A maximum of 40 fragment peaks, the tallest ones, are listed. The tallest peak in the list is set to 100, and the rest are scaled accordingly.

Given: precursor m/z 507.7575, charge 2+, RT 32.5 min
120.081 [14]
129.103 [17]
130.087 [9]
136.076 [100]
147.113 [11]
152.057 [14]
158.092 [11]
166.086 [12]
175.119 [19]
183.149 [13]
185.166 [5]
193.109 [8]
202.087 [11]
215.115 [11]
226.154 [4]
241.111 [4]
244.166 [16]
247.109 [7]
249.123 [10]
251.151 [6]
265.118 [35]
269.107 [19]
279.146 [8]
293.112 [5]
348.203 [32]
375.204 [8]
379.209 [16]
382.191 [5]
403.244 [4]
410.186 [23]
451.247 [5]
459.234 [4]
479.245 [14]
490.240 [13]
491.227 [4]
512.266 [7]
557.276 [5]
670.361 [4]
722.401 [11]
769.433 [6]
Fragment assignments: y1 at 147.113 | y2 at 244.166 | y3 at 375.204 | y4 at 512.266 | y6 at 722.401 | b2 at 293.112 | y1-H2O at 129.103 | y1-NH3 at 130.087 | y2-H2O at 226.154 | a2 at 265.118 | int PIH at 348.203 | int IHM at 382.191 | int PIHM at 479.245 | imm. Y at 136.076
Candidates, best first:
- YEPIHMPK, probability 0.99
Modified residues: none | Error: +0.0 ppm | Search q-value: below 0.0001 | Taxon: Proteus mirabilis | Measured neutral mass: 1013.500 Da

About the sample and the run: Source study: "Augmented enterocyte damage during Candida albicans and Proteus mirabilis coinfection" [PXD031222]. Species in the dataset: Candida albicans and Proteus mirabilis HI4320. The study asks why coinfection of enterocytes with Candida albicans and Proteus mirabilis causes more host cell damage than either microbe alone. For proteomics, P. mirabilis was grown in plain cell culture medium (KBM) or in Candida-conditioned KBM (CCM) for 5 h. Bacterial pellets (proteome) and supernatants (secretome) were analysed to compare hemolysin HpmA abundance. Experimental condition: strain: HI4320; medium: KBM cell culture medium; treatment: none (unconditioned medium); time: 5 h. The proteins were cleaved with trypsin. Instrument for these spectra: Q Exactive HF.